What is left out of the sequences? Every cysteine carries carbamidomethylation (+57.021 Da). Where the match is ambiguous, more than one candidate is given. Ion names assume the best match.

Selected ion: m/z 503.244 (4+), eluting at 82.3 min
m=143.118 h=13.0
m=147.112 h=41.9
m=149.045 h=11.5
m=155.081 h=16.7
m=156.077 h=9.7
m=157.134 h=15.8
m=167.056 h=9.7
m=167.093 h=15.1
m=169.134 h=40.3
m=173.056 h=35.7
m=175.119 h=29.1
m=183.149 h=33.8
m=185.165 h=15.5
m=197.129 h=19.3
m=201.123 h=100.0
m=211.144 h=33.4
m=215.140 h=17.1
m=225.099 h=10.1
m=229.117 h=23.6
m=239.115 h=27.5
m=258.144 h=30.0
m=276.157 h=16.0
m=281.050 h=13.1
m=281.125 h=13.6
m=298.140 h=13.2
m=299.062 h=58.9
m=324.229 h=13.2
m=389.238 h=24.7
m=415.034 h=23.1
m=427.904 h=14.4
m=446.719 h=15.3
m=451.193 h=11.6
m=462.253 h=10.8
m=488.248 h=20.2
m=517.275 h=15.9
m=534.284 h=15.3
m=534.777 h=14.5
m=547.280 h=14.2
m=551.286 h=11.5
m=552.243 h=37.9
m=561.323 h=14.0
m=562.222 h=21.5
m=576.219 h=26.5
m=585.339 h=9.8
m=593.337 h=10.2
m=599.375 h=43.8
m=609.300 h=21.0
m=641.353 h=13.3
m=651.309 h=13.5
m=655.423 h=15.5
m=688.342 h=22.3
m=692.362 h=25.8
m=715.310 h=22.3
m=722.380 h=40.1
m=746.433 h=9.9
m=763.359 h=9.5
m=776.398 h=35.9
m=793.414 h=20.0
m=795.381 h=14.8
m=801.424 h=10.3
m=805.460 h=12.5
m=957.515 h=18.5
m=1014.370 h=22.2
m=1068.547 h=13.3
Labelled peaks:
ion	m/z
y1	147.11
b2	239.12
y2-H2O	258.14
y2	276.16
y3	389.24
b9²⁺	576.22
y5	599.38
b8	1014.37
Best candidate: THACYEHN[Deamidated]HIFPLLEK, very likely
PTMs: deamidation on N8; Molecular formula: C91H132N24O26S; Monoisotopic mass: 2008.9465 Da; Protein: Phenylalanine-4-hydroxylase (Pah, P04176); Taxon: Rattus norvegicus; Measured neutral mass: 2008.947 Da; Order not fixed by the main ion series: T1-H2, A3-N8, I10-F11, P12-L13

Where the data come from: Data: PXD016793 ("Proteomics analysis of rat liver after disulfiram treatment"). Sample: Rattus norvegicus. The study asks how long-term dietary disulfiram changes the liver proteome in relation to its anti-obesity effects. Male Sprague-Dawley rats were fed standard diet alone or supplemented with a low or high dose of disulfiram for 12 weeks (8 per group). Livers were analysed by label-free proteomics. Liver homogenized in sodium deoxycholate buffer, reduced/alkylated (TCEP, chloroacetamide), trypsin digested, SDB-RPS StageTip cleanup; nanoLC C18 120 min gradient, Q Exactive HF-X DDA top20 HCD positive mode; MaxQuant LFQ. Conditions of this sample: strain: Sprague-Dawley; material: liver; treatment: none (standard diet alone); dose: 0 mg/kg body weight; medium: standard diet; time: 12 weeks. Enzyme: trypsin. Ions fragmented via HCD.